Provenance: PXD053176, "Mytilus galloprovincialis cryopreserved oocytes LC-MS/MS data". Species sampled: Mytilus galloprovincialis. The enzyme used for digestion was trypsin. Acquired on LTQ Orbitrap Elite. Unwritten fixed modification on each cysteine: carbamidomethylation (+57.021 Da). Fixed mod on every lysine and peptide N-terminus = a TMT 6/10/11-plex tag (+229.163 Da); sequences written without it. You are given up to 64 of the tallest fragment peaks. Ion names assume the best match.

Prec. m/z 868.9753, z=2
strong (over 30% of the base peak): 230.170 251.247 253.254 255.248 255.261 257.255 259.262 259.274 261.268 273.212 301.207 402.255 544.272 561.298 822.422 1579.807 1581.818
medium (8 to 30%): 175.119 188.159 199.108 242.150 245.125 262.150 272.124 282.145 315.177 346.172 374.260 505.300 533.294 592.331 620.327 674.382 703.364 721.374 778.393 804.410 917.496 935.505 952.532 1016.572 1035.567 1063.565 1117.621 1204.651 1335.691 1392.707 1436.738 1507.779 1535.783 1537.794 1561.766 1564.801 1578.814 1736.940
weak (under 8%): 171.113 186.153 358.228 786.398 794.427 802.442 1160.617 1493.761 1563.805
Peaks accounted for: y1 175.12, whole tag 230.17, y2-NH3 245.13, y2 262.15, a1 273.21, b1 301.21, y3-NH3 346.17, a2 374.26, b2 402.26, a3 505.30, b3 533.29, y5-NH3 544.27, y5 561.30, a4 592.33, b4 620.33, y6 674.38, b5-H2O 703.36, b5 721.37, a6 794.43, y7 802.44, b6-H2O 804.41, b6 822.42, b7-H2O 917.50, b7 935.51, y9 1016.57, a8 1035.57, b8 1063.57, y10 1117.62, y11 1204.65, y12 1335.69, y13 1436.74, parent 1736.94
Match: ATMSTTLQLPTTSR
Confidence in the match: 99%
Formula: C70[13C]4H130N19[15N]O25S | Monoisotopic mass: 1735.9341 Da | Mass error: +1.1 ppm | Bond coverage: 11 of 13 | Organism: Mytilus galloprovincialis | Order taken from the database: P10-T12